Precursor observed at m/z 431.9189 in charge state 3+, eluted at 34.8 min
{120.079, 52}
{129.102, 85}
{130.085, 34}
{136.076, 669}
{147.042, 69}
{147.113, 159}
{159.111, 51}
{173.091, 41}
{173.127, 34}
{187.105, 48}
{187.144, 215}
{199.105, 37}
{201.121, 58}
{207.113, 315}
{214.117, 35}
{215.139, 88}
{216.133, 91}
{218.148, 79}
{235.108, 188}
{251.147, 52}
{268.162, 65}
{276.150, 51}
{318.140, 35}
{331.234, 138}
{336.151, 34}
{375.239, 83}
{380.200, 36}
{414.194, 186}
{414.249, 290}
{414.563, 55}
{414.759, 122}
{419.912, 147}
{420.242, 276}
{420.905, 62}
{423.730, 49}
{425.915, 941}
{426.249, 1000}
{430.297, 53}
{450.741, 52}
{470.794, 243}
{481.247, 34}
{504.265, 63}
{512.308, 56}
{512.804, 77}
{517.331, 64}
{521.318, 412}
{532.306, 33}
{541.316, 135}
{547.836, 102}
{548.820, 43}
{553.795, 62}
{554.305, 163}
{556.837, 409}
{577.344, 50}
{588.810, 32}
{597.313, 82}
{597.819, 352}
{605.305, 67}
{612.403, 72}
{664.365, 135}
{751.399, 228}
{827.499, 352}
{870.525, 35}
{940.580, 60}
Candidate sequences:
  YATILTNSVIAK (confidence 0.99)
Chemical formula: C59H100N14O18
Calculated mass: 1292.7340 Da
Mass error: +0.7 ppm
Share of listed intensity explained: 64%
Cleavages seen: 7 of 11
Precursor neutral mass: 1292.735 Da
Stretches of unproven order: Y1-A2, I4-N7
Peak labels:
| m/z | ion |
|---|---|
| 426.25 | prec-17^3 |
| 425.92 | prec-18^3 |
| 136.08 | imm. Y |
| 521.32 | y10-18^2 |
| 556.84 | y11-18^2 |
| 827.50 | y8-18 |
| 207.11 | a2 |
| 414.25 | y8-18^2 |
| 470.79 | y9-18^2 |
| 187.14 | int(TI-28) |
| 235.11 | b2 |
| 147.11 | y1 |
| 331.23 | y3 |
| 215.14 | int(TI) |
| 129.10 | y1-18 |
| 218.15 | y2 |
| 517.33 | y5 |
| 940.58 | y9-18 |
| 201.12 | y2-17 |
| 430.30 | y4 |
| 159.11 | int(SV-28) |
| 187.11 | int(SV) |
| 173.09 | int(AT) |
| 318.14 | b3-18 |
| 130.09 | y1-17 |
| 336.15 | b3 |

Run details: Recorded for this sample: run type: standard. Ions fragmented via HCD. Origin: chemical peptide synthesis.